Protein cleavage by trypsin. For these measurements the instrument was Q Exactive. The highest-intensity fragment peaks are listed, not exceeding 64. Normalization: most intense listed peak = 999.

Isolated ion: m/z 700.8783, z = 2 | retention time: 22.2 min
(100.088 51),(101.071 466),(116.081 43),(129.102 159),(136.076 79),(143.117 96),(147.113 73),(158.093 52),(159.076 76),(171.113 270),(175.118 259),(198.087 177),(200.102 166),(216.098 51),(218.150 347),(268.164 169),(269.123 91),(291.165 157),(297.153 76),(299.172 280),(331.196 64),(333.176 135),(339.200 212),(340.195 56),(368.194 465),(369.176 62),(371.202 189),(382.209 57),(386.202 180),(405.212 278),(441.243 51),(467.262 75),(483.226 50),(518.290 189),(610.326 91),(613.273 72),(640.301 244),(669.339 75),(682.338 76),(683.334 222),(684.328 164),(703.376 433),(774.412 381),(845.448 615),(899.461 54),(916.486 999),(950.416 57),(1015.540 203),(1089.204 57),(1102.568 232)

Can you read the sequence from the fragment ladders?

Precursor m/z 700.8783, charge 2+, neutral mass 1399.742 Da.

y-ion series, C-terminus onward, starting at 19.018 (water plus a proton):
y1 147.113: +128.095 = K
y3 291.165: +144.052 = maybe G + S; order not shown
y4 405.212: +114.047 = N
y5 518.290: +113.078 = L/I
y7 703.376: +185.086 = maybe A + N, or G + Q; order not shown
y8 774.412: +71.036 = A
y9 845.448: +71.036 = A
y10 916.486: +71.038 = A
y11 1015.540: +99.054 = V
y12 1102.568: +87.028 = S
Taking the last y ion from MH+ leaves 298.18 = a stretch of undetermined residues

Starting from a proton (1.007), the b series reads from the N-terminus:
b2 171.113: +170.106 = maybe A + V, or G + L/I; order not shown
b3 299.172: +128.059 = Q
b4 386.202: +87.030 = S

The steps fix <170.106>QSVAAA<185.086>LN<144.052>K, where a mass stands for residues that they leave open. L = Leu or Ile.

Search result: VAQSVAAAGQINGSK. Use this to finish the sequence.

VA accounts for the 170.106 gap (calc. 170.106).
GQ accounts for the 185.086 gap (calc. 185.080).
GS accounts for the 144.052 gap (calc. 144.053).
Whole peptide: calculated 1399.742 Da, measured 1399.742.

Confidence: almost certain
Annotated peaks:
  101.071 Q immonium
  129.102 y1-H2O
  143.117 a2
  147.113 y1
  171.113 b2
  198.087 internal QS-H2O
  200.102 internal AQ
  216.098 internal QS
  291.165 y3
  299.172 b3
  368.194 b4-H2O
  369.176 b4-NH3
  386.202 b4
  405.212 y4
  467.262 b5-H2O
  518.290 y5
  610.326 b7-NH3
  703.376 y7
  774.412 y8
  845.448 y9
  899.461 y10-NH3
  916.486 y10
  1015.540 y11
  1102.568 y12